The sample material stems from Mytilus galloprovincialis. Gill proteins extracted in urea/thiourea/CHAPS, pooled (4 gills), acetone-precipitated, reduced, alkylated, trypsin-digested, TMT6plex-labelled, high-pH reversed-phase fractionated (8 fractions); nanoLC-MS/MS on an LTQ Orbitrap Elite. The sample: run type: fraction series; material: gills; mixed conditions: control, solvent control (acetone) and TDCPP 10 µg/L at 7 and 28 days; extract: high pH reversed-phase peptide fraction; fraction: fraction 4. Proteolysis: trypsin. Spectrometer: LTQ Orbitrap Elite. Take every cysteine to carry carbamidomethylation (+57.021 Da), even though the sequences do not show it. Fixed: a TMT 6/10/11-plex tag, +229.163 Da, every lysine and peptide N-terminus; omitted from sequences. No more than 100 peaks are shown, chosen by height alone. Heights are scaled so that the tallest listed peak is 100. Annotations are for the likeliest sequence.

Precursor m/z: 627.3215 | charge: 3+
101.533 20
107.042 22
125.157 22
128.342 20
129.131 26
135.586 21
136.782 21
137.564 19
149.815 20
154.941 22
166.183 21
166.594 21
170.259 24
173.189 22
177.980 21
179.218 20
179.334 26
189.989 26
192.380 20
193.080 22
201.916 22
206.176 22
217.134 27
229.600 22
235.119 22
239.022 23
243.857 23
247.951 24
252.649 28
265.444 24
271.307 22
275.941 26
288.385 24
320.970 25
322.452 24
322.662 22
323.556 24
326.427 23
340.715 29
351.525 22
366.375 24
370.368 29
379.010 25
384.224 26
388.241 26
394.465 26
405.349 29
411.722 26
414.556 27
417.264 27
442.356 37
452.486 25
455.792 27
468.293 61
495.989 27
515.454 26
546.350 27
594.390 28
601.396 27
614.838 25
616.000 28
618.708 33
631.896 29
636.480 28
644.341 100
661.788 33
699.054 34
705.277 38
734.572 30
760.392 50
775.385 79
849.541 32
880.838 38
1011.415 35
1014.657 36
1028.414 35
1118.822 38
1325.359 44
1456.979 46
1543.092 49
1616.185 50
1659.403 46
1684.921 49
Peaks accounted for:
| m/z | ion |
|---|---|
| 129.13 | tag reporter |
| 468.29 | y_4+ |
| 644.34 | b_4+ |
| 760.39 | y_6+ |
| 775.39 | b_5+ |
Candidate: LADDMMTIYEPPVR [0.90]
Theoretical neutral mass: 1878.9422 Da
Precursor mass error: +0.2 ppm
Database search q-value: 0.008
Protein match: EF-hand domain-containing protein 1 (MGAL_10B034900, A0A8B6DR40)
Residues: 1596-1609
Taxon: Mytilus galloprovincialis
Precursor neutral mass: 1878.943 Da